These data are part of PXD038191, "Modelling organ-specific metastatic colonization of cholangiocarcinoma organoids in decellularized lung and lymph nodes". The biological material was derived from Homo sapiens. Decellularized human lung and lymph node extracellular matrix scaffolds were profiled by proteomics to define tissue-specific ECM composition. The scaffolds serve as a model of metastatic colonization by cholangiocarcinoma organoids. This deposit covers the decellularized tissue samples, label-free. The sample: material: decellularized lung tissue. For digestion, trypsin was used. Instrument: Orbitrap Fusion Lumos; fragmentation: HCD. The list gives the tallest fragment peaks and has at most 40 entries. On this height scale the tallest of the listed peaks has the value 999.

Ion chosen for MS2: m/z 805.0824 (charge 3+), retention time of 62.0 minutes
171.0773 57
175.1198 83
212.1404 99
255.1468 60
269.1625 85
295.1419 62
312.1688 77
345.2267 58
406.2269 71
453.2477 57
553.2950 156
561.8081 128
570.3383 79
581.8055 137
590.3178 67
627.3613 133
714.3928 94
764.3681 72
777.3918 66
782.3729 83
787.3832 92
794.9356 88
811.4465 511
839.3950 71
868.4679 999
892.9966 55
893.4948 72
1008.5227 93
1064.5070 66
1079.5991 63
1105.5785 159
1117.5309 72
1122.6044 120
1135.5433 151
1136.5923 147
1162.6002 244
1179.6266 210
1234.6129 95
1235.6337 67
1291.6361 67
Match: GETGPSGPVGPAGAVGPR[+0.9840]GPSGPQGIR, 0.90
PTMs: citrullination on R18 | Explained intensity: 82% | Bonds covered: 13 of 26 | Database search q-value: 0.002 | Species: Homo sapiens | Precursor neutral mass: 2412.225 Da | Residues the ladder does not order: G1-V9, P11-G13, P17-R18, P23-Q24, G25-I26
Annotated peaks:
175.1198: y(1)
255.1468: internal-PR[+0.9840]
312.1688: internal-GPR[+0.9840]
345.2267: y(3)
406.2269: y(8)²⁺
453.2477: internal-PAGAVG
553.2950: y(11)-NH3²⁺
561.8081: y(11)²⁺
570.3383: y(5)
581.8055: y(12)-NH3²⁺
590.3178: y(12)²⁺
627.3613: y(6)
714.3928: y(7)
764.3681: b(9)-H2O
782.3729: b(9)
811.4465: y(8)
839.3950: b(10)
868.4679: y(9)
1008.5227: y(10)-NH3
1064.5070: b(13)
1105.5785: y(11)-NH3
1117.5309: b(14)-H2O
1122.6044: y(11)
1135.5433: b(14)
1162.6002: y(12)-NH3
1179.6266: y(12)
1234.6129: b(15)
1291.6361: b(16)